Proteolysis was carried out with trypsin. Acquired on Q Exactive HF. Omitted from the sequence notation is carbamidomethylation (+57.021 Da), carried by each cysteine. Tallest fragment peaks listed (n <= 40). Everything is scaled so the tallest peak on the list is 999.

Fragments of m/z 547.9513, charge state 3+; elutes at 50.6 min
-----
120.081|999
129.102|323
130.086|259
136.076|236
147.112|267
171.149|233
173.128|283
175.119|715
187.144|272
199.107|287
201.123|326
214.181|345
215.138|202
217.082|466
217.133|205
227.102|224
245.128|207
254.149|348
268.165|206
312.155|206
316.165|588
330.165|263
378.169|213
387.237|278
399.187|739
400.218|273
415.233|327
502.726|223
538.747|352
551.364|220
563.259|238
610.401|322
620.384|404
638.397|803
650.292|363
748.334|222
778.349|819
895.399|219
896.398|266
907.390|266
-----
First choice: IRPIASPEGASCVER (prob. 99%)
Mods: only the fixed ones; Formula: C68H116N22O23S; Error: +1.0 ppm; Explained intensity: 31%; Bond coverage: 7 of 14; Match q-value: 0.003; Order not shown by the fragments: I1-A5, G9-A10, C12-E14
Peaks accounted for:
  175.119 y1
  502.726 y9++
  551.364 b5
  563.259 y4
  610.401 a6
  620.384 b6-H2O
  638.397 b6
  650.292 y5
  778.349 y7
  907.390 y8